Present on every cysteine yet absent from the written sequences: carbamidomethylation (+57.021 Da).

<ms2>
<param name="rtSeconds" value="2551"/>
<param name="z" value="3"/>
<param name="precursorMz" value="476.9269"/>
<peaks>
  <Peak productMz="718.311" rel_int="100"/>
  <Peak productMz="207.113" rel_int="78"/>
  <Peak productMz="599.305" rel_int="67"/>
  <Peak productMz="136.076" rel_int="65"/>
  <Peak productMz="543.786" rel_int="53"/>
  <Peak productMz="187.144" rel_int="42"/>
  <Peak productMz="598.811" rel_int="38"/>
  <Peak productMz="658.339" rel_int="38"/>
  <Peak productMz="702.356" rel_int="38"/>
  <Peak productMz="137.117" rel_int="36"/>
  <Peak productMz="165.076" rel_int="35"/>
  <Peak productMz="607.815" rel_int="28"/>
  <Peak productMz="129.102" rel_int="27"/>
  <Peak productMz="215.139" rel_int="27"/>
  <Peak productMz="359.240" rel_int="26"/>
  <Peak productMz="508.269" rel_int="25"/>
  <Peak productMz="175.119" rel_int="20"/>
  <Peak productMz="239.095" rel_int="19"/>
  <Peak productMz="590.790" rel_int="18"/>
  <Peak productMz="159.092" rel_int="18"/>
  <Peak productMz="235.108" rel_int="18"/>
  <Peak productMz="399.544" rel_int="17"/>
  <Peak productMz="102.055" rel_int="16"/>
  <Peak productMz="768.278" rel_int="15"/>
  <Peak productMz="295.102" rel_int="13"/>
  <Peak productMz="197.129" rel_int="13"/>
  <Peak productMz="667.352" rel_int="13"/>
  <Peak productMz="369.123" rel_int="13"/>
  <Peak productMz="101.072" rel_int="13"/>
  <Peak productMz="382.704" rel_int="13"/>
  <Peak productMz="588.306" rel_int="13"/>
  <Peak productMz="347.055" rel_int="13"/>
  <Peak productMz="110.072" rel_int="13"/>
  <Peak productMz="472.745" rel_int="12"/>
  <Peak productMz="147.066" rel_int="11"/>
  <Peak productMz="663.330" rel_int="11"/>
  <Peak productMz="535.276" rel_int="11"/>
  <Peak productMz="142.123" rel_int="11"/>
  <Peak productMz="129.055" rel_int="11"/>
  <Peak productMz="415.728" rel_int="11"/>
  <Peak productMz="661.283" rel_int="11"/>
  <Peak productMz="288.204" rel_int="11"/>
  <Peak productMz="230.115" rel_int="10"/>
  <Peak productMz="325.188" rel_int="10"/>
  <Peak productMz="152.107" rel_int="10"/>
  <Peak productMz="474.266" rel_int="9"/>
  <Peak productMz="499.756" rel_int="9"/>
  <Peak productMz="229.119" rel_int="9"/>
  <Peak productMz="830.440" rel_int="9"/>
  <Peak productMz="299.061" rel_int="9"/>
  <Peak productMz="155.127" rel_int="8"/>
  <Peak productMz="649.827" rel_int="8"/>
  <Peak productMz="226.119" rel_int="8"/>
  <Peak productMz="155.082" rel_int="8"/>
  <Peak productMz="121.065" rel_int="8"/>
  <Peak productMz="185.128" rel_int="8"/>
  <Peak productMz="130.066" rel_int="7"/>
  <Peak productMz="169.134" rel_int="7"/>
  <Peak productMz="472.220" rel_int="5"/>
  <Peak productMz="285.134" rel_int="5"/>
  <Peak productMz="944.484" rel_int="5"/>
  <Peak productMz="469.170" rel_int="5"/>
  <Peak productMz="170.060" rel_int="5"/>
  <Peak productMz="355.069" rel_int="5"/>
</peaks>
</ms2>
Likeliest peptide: LTQAANKNNDALR
Estimated probability: 0.99
Next best: none found
Elemental formula: C58H101N21O21
Monoisotopic mass: 1427.7481 Da
Mass error: +7.5 ppm
Bond coverage: 12 of 12
Protein: Desmin (DES, P17661)
Protein positions: 303-315
Organism: Homo sapiens
Matched peaks: [(101.072, "immonium Q"), (175.119, "y1"), (185.128, "internal AL"), (187.144, "a2"), (197.129, "b2-H2O"), (215.139, "b2"), (230.115, "internal TQ"), (288.204, "y2"), (325.188, "b3-H2O"), (359.240, "y3"), (415.728, "y7++"), (472.745, "y8++"), (474.266, "y4"), (499.756, "y9-NH3++"), (508.269, "y9++"), (535.276, "y10-NH3++"), (543.786, "y10++"), (588.306, "y5"), (598.811, "y11-H2O++"), (599.305, "b6"), (607.815, "y11++"), (649.827, "y12-NH3++"), (658.339, "y12++"), (702.356, "y6"), (830.440, "y7"), (944.484, "y8")]

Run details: The material is from Homo sapiens. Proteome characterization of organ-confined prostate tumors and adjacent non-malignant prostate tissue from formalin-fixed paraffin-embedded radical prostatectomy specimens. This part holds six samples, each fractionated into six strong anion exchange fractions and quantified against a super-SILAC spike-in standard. Conditions of this sample: material: prostate tissue, FFPE radical prostatectomy; extract: whole cell protein extract, FASP digest; method: super-SILAC spike-in, SAX fractionation, Q Exactive. Peptide fragmentation: HCD.